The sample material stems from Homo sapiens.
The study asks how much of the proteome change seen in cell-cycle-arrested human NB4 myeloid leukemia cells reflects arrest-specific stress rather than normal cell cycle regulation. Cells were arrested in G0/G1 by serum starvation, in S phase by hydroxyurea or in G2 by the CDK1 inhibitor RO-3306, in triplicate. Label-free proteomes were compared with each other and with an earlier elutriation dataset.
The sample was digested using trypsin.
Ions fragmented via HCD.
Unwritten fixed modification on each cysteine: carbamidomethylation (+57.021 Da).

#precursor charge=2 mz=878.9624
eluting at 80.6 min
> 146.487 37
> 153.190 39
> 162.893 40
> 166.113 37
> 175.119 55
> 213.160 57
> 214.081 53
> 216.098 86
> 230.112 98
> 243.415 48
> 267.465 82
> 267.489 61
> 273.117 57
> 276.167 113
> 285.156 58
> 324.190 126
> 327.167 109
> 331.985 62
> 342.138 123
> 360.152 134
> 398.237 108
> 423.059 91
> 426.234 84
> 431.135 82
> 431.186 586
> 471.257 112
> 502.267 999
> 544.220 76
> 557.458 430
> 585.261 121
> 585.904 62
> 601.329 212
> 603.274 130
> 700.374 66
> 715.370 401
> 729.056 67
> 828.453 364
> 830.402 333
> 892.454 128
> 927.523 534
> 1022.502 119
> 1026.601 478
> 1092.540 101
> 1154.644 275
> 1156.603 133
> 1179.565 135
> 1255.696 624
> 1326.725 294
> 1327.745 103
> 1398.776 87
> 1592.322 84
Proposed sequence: [+43.0058]-STQAATQVVLNVPETR
Certainty: near certain
Formula: C73H125N23O27
Calculated monoisotopic mass: 1755.9115 Da
Precursor mass error: -0.7 ppm
Explained intensity: 69%
Taxon: Homo sapiens
Order not fixed by the main ion series: S1-Q3, P13-E14
Annotation: 175.119 = y1; 213.160 = VL internal; 214.081 = b2-H2O; 230.112 = TQ internal; 276.167 = y2; 342.138 = b3-H2O; 360.152 = b3; 431.186 = b4; 502.267 = y4; 585.261 = b6-H2O; 601.329 = y5; 603.274 = b6; 715.370 = y6; 828.453 = y7; 830.402 = b8; 927.523 = y8; 1026.601 = y9; 1154.644 = y10; 1156.603 = b11; 1255.696 = y11; 1326.725 = y12